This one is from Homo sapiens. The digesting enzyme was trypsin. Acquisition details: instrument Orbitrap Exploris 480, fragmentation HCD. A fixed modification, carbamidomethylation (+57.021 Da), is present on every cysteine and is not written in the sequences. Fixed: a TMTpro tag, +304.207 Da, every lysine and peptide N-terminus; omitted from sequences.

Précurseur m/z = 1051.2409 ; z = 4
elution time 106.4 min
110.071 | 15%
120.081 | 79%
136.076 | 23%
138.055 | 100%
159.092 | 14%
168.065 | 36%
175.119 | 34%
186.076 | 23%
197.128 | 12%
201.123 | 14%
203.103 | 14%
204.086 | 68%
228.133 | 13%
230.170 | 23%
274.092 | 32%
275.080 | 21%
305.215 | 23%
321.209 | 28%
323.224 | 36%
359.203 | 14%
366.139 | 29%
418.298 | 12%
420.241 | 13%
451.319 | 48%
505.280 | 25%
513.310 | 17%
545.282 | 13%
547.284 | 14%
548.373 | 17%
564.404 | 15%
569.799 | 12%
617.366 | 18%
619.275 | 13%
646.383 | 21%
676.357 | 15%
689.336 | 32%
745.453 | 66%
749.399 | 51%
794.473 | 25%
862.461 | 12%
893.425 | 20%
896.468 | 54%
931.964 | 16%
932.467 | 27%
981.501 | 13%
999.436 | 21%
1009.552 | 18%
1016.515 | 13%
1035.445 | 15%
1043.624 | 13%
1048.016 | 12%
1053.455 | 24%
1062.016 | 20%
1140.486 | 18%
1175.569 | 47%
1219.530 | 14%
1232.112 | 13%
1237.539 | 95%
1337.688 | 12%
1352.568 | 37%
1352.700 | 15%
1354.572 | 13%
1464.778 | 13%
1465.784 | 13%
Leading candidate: DLTDFLENVLTCHVCLDICNIDPSCGFGSWRPS, 99%
Molecular formula: C175[13C]7H278N46[15N]2O58S4
Calculated mass: 4200.9338 Da
Matched intensity: 44%
Bond coverage: 18 of 32
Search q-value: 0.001
Taxon: Homo sapiens
Neutral mass: 4200.934 Da
Specificity: one end was not made by the enzyme
Annotation: y11 at 1237.54; immonium F at 120.08; b5 at 896.47; b4 at 749.40; b17++ at 1175.57; y12 at 1352.57; y6 at 689.34; b13++ 13C at 932.47; y9 at 1053.46; whole tag at 305.22; y8 at 893.43; y10 at 1140.49; b6 at 1009.55; b13++ at 931.96; immonium H at 110.07; y9-H2O at 1035.45; immonium W at 159.09; y3 at 359.20; y11-H2O at 1219.53; y2 at 203.10; b1 at 420.24; b10 13C at 1465.78; y11++ at 619.28; b10 at 1464.78; y4 at 545.28; b18++ at 1232.11; b14++ at 981.50